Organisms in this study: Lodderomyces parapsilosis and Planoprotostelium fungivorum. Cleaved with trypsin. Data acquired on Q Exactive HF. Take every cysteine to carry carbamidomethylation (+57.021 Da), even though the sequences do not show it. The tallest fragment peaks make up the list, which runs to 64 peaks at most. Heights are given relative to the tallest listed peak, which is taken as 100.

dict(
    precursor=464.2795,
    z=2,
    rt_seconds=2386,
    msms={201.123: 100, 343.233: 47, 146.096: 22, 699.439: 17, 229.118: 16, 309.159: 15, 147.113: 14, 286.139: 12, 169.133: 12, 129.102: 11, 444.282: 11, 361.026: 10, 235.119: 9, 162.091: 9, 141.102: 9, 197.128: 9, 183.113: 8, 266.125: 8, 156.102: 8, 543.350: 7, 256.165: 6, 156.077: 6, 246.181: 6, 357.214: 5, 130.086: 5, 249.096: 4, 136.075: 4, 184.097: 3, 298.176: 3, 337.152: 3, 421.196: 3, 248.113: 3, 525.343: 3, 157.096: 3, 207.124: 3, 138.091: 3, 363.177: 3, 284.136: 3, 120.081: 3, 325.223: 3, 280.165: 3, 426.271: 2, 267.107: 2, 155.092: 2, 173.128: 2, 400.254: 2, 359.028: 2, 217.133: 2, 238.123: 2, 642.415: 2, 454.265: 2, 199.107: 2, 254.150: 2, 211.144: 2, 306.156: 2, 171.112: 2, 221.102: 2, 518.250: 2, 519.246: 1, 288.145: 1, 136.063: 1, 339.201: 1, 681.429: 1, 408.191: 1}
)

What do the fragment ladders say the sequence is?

A precursor at m/z 464.2795 with charge 2+ means a neutral mass of 926.544 Da.

Series: y; read from: C-terminus; start: water plus a proton (19.018):
y1 147.113: +128.095 = K
y2 246.181: +99.068 = V
y3 343.233: +97.052 = P
y4 444.282: +101.049 = T
y5 543.350: +99.068 = V
y6 642.415: +99.065 = V
y7 699.439: +57.024 = G
How far from the last y ion to MH+? 228.11 = tentatively D + L/I, or E + V, or M + P, order unknown

The b ions, taken from the N-terminus, build up from a proton (1.007):
b2 229.118: +228.111 = tentatively D + L/I, or E + V, or M + P, order unknown
b3 286.139: +57.021 = G

From these steps alone: [gap 228.111]GVVTPVK.

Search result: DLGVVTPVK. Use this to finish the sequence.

DL weighs 228.111, for the gap of 228.111.
Total: 926.544 Da calculated, 926.544 Da from the precursor.

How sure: 99%
Fragment annotation: 201.123 a2, 343.233 y3, 699.439 y7, 229.118 b2, 147.113 y1, 286.139 b3, 169.133 internal PV-CO, 129.102 y1-H2O, 444.282 y4, 197.128 internal PV, 543.350 y5, 256.165 internal GVV, 246.181 y2, 357.214 internal GVVT, 130.086 y1-NH3, 298.176 internal VTP, 525.343 y5-H2O, 157.096 internal GV, 325.223 y3-H2O, 280.165 internal VTP-H2O, 426.271 y4-H2O, 642.415 y6, 199.107 internal TP, 171.112 internal LG, 681.429 y7-H2O